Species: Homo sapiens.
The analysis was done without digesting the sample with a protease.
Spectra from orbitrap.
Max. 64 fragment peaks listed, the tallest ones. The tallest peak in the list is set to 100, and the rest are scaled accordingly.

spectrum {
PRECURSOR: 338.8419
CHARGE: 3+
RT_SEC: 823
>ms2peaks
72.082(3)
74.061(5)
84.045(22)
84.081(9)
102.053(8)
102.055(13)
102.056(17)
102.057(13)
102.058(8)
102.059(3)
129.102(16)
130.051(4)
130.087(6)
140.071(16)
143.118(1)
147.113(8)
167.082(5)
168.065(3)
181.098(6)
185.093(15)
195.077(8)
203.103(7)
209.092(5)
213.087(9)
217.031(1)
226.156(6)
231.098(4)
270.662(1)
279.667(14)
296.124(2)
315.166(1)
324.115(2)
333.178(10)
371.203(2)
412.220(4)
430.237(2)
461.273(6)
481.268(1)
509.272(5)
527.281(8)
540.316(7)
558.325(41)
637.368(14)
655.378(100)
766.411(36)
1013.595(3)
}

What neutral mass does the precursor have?
Take the m/z, subtract 1.00728, multiply what remains by 3, and you get 1013.504 Da.

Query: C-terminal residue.
K = lysine.

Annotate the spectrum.
74.06  y_1++
84.05  immonium E-H2O
84.08  immonium K-NH3
102.06  a_1
102.06  immonium E
129.10  y_1-H2O
130.09  y_1-NH3
147.11  y_1
203.10  a_2
213.09  b_2-H2O
226.16  int. PK
231.10  b_2
270.66  y_5-H2O++
279.67  y_5++
315.17  y_3-H2O
333.18  y_3
412.22  int. PKGE
461.27  y_4
509.27  int. PPKGE
540.32  y_5-H2O
558.33  y_5
637.37  y_6-H2O
655.38  y_6
766.41  y_7-H2O

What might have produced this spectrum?
ETEPPKGEK (confidence 99%)

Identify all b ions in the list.
b2.